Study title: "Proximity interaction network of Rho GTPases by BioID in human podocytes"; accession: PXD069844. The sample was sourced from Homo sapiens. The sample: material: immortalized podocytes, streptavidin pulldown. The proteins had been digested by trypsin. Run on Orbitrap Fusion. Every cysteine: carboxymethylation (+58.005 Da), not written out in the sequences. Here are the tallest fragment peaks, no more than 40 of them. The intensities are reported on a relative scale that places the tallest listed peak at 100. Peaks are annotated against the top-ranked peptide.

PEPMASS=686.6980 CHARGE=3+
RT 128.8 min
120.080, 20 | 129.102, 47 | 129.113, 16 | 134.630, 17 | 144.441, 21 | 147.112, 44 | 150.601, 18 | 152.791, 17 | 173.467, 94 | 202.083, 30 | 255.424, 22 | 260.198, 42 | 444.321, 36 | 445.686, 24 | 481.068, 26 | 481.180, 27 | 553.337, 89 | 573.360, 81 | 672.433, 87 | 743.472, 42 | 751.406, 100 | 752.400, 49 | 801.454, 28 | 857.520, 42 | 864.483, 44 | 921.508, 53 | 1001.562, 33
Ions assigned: 147.112 = y1; 260.198 = y2; 444.321 = y4; 573.360 = y5; 743.472 = y7; 857.520 = y8; 1001.562 = y10; 751.406 = y14(2+); 129.102 = y1-18; 129.113 = imm(R)
Call: IEDAKESQRSGNVAELALK
How sure: 0.85
Alternative assignments: other [0.15]
Modifications: none; Elemental formula: C86H148N26O32; Theoretical neutral mass: 2057.0753 Da; Error: -1.5 ppm; Intensity explained: 42%; Bond coverage: 8 of 18; Precursor neutral mass: 2057.072 Da; Order taken from the database: I1-K5, E6-R9, S10-G11, V13-A14, L16-A17